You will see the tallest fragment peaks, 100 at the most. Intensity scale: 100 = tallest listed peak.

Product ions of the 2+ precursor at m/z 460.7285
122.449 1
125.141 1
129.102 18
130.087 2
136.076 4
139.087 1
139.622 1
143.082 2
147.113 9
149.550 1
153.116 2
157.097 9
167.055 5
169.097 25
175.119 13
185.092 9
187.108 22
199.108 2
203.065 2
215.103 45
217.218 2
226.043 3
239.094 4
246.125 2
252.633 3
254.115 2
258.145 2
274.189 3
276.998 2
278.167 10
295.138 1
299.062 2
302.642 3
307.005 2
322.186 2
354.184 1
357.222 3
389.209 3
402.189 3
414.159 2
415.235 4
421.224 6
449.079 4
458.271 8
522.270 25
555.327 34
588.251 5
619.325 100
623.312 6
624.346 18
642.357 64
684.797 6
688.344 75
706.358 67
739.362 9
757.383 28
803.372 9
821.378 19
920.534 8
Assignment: VDSPTM(ox)VR [0.99]
Modifications: oxidation on M6 | Theoretical neutral mass: 919.4433 Da | Backbone bonds with an ion: 7 of 7 | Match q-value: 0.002 | Neutral mass: 919.442 Da | Residues the ladder does not order: none
Interpreted peaks: y1 175.119 | y2 274.189 | y3 421.224 | y4 522.270 | y5 619.325 | y6 706.358 | y7 821.378 | b2 215.103 | y4-CH4SO 458.271 | y4-H2O²⁺ 252.633 | y5-CH4SO 555.327 | y6-CH4SO 642.357 | y6-H2O 688.344 | y7-CH4SO 757.383 | y7-H2O 803.372 | y7-H2O²⁺ 402.189 | a2 187.108 | int. SP-CO 157.097 | int. SP 185.092 | int. PT 199.108 | int. DS 203.065

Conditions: Proteolysis was carried out with trypsin. Instrument | Q Exactive.